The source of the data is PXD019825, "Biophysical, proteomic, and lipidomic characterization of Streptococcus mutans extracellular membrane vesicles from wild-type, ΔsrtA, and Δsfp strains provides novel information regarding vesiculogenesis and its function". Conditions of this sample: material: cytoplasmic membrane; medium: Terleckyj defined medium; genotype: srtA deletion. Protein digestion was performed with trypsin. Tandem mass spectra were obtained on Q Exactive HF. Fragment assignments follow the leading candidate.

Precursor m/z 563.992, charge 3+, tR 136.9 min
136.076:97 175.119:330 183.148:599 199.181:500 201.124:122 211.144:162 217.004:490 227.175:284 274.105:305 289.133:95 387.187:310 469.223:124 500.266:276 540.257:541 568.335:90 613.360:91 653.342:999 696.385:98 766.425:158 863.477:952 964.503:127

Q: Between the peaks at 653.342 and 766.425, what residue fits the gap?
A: The two peaks differ by 113.083; this matches leucine or isoleucine (L/I), residue mass 113.084.

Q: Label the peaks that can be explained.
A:
175.119 → y1 +R
469.223 → y3 +YM
540.257 → y4 +A
653.342 → y5 +L
766.425 → y6 +I
863.477 → y7 +P
227.175 → b2 +IL
500.266 → b5 +SAD
613.360 → b6 +I
289.133 → y2-NH3
199.181 → a2
183.148 → internal-PI-CO
201.124 → internal-LS
211.144 → internal-PI
274.105 → internal-SAD
387.187 → internal-LSAD
136.076 → imm. Y

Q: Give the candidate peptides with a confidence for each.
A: ILSADILTPILAYMR
Conf.: 0.99